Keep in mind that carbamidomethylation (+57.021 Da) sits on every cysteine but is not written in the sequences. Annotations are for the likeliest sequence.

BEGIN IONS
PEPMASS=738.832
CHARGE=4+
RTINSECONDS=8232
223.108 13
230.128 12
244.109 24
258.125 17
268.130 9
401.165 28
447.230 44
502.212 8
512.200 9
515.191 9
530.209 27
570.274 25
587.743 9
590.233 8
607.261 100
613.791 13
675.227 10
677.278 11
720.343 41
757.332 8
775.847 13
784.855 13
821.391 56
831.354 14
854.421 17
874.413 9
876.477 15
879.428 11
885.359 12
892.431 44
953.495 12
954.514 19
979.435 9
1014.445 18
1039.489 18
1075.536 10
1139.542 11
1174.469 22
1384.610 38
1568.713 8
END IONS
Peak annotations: 447.230: y4; 607.261: y5; 720.343: y6; 821.391: y7; 892.431: y8; 1039.489: y9; 258.125: b2; 1014.445: b8; 1174.469: b9; 587.743: b9(2+); 1384.610: b11; 1568.713: b13; 784.855: b13(2+); 590.233: y5-17; 874.413: y8-18; 775.847: b13-18(2+); 230.128: a2; 401.165: int. PSTD; 515.191: int. PCEQ; 530.209: int. PSTDE; 675.227: int. PCEQC; 677.278: int. PSTDEF
Call: AWNKPCEQCPIPSTDEFATLCGSQR
P(correct): 0.99
Next best: none in contention
Share of listed intensity explained: 70%
Protein: Fibrillin-1 (FBN1, P35555)
Protein positions: 1728-1752
Protein's organism: Homo sapiens
Order not fixed by the main ion series: A1-W2, N3-Q8, P10-I11, P12-S13, T14-E16, G22-R25

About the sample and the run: Sample source (organism): Homo sapiens. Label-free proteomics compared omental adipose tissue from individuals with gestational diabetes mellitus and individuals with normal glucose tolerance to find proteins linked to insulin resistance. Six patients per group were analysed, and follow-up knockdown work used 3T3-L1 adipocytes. Sample details: material: omental adipose tissue; method: label-free, Q Exactive. The proteins had been digested by trypsin. Frag. method: HCD.